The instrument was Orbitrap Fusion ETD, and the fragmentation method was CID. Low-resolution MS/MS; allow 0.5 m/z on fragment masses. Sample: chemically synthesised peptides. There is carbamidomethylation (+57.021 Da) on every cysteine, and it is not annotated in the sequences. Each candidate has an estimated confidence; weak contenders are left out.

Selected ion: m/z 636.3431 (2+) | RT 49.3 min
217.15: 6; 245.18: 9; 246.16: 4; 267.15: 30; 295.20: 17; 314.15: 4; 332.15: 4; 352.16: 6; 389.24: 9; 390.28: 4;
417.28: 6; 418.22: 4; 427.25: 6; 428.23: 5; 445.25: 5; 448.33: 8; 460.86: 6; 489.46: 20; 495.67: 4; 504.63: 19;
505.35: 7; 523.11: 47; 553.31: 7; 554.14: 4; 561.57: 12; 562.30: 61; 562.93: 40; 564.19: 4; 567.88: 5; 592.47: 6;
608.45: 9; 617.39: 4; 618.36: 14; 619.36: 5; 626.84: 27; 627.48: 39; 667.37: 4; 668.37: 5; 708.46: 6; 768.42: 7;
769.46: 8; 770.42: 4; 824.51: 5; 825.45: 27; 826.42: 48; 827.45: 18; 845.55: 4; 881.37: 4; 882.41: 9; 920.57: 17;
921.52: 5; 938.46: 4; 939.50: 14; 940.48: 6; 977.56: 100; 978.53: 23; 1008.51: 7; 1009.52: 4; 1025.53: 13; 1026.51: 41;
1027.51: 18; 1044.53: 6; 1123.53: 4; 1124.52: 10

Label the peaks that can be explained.
448.33 y4 | 561.57 y5 | 708.46 y6 | 920.57 y8 | 460.86 y8^2+ | 977.56 y9 | 489.46 y9^2+ | 1124.52 y10 | 562.93 y10^2+ | 295.20 b2 | 352.16 b3 | 564.19 b5 | 824.51 b7 | 267.15 a2 | 627.48 p-18^2+ | 921.52 y8 isotope | 978.53 y9 isotope

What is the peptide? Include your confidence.
FFGPDFITVTK (85%) or FFGPDFITTVK (10%)
The order of two neighbouring residues is in doubt.

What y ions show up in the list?
y4, y5, y6, y8, y9 and y10.

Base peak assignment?
m/z 977.56 is identified as y9, representing the last 9 residues (GPDFITVTK), charge 1+.